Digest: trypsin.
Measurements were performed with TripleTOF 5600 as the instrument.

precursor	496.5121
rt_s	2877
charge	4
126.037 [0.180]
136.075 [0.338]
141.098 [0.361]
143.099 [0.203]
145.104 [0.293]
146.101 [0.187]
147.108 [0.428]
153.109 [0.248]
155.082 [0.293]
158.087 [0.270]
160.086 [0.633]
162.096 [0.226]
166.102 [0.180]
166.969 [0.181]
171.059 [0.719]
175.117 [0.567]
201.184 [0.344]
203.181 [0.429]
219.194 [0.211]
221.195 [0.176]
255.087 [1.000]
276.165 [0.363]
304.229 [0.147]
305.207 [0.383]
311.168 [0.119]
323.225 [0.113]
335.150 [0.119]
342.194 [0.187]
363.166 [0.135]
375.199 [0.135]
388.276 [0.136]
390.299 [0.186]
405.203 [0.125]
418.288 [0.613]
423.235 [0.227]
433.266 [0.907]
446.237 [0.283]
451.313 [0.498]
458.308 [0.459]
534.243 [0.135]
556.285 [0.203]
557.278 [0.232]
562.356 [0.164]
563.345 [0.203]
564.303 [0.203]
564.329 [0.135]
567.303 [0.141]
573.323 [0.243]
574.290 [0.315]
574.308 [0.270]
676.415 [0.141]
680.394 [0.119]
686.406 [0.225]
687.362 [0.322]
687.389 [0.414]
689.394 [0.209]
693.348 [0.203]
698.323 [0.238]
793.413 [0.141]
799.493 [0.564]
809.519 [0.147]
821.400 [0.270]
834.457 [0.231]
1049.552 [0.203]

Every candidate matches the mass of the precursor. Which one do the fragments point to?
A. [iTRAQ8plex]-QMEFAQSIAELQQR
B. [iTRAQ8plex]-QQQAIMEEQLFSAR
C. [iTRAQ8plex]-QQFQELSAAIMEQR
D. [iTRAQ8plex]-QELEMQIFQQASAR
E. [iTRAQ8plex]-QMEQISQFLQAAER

E, namely [iTRAQ8plex]-QMEQISQFLQAAER.

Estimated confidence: 0.99
Interpreted peaks:
y(1): 175.117
int(SQF): 363.166
y(3): 375.199
b(1): 433.266
y(4): 446.237
y(5)-H2O: 556.285
y(5)-NH3: 557.278
b(2): 564.303
y(5): 574.290
y(6): 687.389
b(3): 693.348
a(4): 793.413
b(4): 821.400
y(7): 834.457
y(9): 1049.552